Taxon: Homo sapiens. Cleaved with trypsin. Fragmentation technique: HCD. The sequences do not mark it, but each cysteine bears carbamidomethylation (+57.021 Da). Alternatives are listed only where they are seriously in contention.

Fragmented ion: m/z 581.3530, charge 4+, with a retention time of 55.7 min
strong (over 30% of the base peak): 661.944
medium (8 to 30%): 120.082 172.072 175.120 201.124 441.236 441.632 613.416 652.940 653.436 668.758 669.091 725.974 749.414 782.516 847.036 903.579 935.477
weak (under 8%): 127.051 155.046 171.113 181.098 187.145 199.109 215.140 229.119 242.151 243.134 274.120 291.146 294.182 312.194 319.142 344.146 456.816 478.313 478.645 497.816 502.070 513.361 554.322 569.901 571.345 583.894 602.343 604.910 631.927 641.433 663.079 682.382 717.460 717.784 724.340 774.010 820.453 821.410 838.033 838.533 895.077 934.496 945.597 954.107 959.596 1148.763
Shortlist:
#1 GNFPTLELQPSLIVKVVRRR | 99%
Modified residues: none
Explained intensity: 81%
Protein: Terminal nucleotidyltransferase 5A (TENT5A, Q96IP4)
Position in protein: 88-107
Neutral mass: 2321.383 Da
Annotation:
* 175.12 = y1
* 456.82 = y7(2+)
* 513.36 = y8(2+)
* 569.90 = y9(2+)
* 613.42 = y10(2+)
* 661.94 = y11(2+)
* 441.63 = y11(3+)
* 725.97 = y12(2+)
* 782.52 = y13(2+)
* 847.04 = y14(2+)
* 903.58 = y15(2+)
* 954.11 = y16(2+)
* 668.76 = y17(3+)
* 717.78 = y18(3+)
* 172.07 = b2
* 319.14 = b3
* 604.91 = y10-17(2+)
* 652.94 = y11-18(2+)
* 653.44 = y11-17(2+)
* 717.46 = y12-17(2+)
* 774.01 = y13-17(2+)
* 838.03 = y14-18(2+)
* 838.53 = y14-17(2+)
* 895.08 = y15-17(2+)
* 945.60 = y16-17(2+)
* 155.05 = b2-17
* 291.15 = a3
* 171.11 = internal PT-28
* 181.10 = internal PT-18
* 187.15 = internal TL-28
* 199.11 = internal PT
* 201.12 = internal SL
* 215.14 = internal TL
* 242.15 = internal LQ
* 243.13 = internal LE
* 294.18 = internal PTL-18
* 312.19 = internal PTL
* 441.24 = internal PTLE
* 554.32 = internal PTLEL
* 682.38 = internal PTLELQ
* 120.08 = imm. F
* 669.09 = y17(3+) 13C